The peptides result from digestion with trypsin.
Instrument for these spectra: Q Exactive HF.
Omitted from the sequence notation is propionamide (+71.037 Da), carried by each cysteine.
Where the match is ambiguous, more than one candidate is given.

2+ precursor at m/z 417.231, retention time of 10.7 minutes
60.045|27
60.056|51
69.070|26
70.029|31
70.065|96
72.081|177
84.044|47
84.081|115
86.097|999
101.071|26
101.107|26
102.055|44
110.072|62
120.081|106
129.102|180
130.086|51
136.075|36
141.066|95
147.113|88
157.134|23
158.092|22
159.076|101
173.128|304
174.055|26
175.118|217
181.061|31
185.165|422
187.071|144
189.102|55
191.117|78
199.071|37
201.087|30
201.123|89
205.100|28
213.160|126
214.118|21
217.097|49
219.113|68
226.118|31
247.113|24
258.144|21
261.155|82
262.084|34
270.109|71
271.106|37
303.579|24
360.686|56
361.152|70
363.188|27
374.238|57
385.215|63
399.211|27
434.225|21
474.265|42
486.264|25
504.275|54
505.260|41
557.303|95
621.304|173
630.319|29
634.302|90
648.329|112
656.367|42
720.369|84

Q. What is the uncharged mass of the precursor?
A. The calculation (m/z − 1.00728) × 2 returns 832.447 Da.

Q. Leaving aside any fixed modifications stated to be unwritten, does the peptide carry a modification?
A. Yes, record oxidation on M3.

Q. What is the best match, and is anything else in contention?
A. IVM(+15.99)NVNK [confident]

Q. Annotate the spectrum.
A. 72.081 = immonium V, 84.081 = immonium K-17, 86.097 = immonium L/I, 101.107 = immonium K, 129.102 = y1-18, 130.086 = y1-17, 147.113 = y1, 185.165 = a2, 213.160 = b2, 214.118 = internal NV, 247.113 = internal VM(+15.99), 261.155 = y2, 262.084 = internal M(+15.99)N, 360.686 = y6^2, 361.152 = internal VM(+15.99)N, 474.265 = y4, 557.303 = y5-64, 621.304 = y5, 656.367 = y6-64, 720.369 = y6
Further peaks fit a co-eluting peptide: SLEAASEK, 2+, precursor 417.71. Ions: 201.123 = b2, 363.188 = y3, 434.225 = y4, 505.260 = y5, 634.302 = y6